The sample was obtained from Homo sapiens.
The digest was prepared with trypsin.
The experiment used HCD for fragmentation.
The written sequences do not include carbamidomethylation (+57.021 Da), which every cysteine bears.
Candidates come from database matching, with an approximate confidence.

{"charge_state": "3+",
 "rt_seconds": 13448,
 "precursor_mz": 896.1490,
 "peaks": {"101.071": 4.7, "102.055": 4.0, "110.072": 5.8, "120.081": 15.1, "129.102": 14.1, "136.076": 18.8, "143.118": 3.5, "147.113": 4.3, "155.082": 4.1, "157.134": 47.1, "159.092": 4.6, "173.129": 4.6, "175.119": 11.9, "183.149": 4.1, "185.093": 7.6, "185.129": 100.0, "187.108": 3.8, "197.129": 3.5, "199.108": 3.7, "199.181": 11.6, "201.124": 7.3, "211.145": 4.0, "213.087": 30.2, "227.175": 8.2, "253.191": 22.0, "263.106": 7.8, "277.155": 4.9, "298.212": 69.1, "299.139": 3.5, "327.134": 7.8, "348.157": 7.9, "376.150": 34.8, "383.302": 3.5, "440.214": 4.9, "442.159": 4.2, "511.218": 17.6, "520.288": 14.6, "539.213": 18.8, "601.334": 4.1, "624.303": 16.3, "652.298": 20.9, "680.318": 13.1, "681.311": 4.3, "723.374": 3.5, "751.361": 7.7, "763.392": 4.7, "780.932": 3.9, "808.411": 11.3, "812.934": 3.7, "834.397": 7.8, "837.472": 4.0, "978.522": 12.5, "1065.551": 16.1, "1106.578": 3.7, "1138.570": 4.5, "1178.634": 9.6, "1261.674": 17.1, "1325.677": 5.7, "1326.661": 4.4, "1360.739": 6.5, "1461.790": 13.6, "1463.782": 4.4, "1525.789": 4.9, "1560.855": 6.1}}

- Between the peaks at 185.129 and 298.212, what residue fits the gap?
  The residue matching the gap of 113.083 is leucine or isoleucine (L/I), residue mass 113.084.

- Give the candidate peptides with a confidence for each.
  ALLLPDYYLVTVM(ox)LSGIKCPTFR
Confidence: very strong, 99%
Also possible: none found

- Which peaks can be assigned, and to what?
  Imm-F at 120.08, Imm-Y at 136.08, a_2 at 157.13, internal VT-CO at 173.13, y_1 at 175.12, internal LP-CO at 183.15, internal PD-CO at 185.09, b_2 at 185.13, internal PT at 199.11, internal LL-CO at 199.18, internal VT at 201.12, internal LP at 211.15, internal PD at 213.09, internal LL at 227.18, internal YL at 277.16, b_3 at 298.21, internal YY-CO at 299.14, internal YY at 327.13, internal TVM(ox) at 348.16, internal PDY at 376.15, internal DYY at 442.16, y_4 at 520.29, internal PDYY at 539.21, internal PDYYL at 652.30, y_5 at 680.32, y_13^2 at 763.39, y_14-CH4SO^2 at 780.93, y_6 at 808.41, y_14^2 at 812.93, y_8 at 978.52, y_9 at 1065.55, y_19-CH4SO^2 at 1106.58, y_19^2 at 1138.57, y_10 at 1178.63, y_11-CH4SO at 1261.67, y_11 at 1325.68, y_12-CH4SO at 1360.74, y_13-CH4SO at 1461.79, y_13 at 1525.79, y_14-CH4SO at 1560.86

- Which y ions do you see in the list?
  y1, y4, y5, y6, y8, y9, y10, y11, y13, y14 and y19.

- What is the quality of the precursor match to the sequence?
  By calculation the m/z is 896.1497, which means an error of -0.8 ppm.

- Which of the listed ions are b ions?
  b2 and b3.

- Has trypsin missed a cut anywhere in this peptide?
  The peptide has 1, after K18.